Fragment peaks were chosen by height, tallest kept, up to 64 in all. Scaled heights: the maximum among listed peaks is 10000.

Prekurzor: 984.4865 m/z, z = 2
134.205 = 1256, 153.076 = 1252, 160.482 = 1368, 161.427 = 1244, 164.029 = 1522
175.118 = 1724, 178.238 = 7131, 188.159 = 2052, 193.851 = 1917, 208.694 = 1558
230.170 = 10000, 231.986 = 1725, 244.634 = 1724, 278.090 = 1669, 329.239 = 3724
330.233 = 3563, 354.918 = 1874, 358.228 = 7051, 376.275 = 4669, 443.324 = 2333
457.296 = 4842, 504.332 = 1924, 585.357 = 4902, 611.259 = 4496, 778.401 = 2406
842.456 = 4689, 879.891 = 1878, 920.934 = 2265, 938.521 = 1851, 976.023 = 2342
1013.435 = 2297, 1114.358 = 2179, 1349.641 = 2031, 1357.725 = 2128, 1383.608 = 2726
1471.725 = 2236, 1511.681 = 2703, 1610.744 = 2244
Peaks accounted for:
* 175.118 = y1
* 611.259 = y4
* 1013.435 = y8
* 1383.608 = y12
* 1511.681 = y13
* 1610.744 = y14
* 358.228 = b1
* 457.296 = b2
* 585.357 = b3
* 842.456 = b6
* 1357.725 = b11
* 938.521 = b7-NH3
* 330.233 = a1
* 230.170 = tag ion
Matches:
* [TMT6plex]-QVQGAEISSIDEFC[Carbamidomethyl]R: 99%
Elemental formula: C80[13C]4H135N22[15N]O29S | Calculated mass: 1966.9621 Da | Mass error: -1.9 ppm | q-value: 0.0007 | Source protein: Vacuolar protein sorting-associated protein 28 homolog (TCP11L2, A0ABI7VT40) | Position in protein: 140-154 | Measured neutral mass: 1966.958 Da | Order not shown by the fragments: G4-E6, S8-D11, E12-C14

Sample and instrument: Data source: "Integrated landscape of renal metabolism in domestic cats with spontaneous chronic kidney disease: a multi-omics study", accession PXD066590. The sample derives from Felis catus. Experimental condition: material: kidney cortex. Protease: trypsin. Measured on Orbitrap Fusion Lumos.